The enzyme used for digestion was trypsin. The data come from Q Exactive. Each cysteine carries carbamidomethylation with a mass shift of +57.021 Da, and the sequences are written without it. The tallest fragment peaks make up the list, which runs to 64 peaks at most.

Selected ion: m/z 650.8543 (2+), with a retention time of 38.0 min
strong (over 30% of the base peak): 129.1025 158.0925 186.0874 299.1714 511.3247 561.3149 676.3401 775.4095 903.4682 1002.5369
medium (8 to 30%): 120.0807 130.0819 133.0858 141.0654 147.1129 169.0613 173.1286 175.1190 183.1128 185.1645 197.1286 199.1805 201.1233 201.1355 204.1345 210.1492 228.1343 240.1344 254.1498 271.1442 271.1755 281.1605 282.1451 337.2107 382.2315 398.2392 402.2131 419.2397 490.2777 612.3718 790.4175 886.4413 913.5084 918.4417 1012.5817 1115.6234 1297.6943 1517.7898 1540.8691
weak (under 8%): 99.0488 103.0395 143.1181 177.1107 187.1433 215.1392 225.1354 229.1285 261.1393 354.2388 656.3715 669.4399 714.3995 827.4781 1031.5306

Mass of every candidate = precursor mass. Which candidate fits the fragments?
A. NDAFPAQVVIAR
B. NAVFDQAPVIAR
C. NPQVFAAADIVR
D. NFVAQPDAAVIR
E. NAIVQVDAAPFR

E (NAIVQVDAAPFR). b and y ions matched in the spectrum: 1 for A, 3 for B, 1 for C, 1 for D and 12 for E.

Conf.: 99%
Annotated peaks: 175.12 (y1), 419.24 (y3), 490.28 (y4), 561.31 (y5), 676.34 (y6), 775.41 (y7), 903.47 (y8), 1002.54 (y9), 1115.62 (y10), 186.09 (b2), 299.17 (b3), 398.24 (b4), 402.21 (y3-NH3), 886.44 (y8-NH3), 169.06 (b2-NH3), 281.16 (b3-H2O), 282.15 (b3-NH3), 158.09 (a2), 271.18 (a3), 228.13 (internal-VQ), 240.13 (internal-AAP), 120.08 (Imm-F)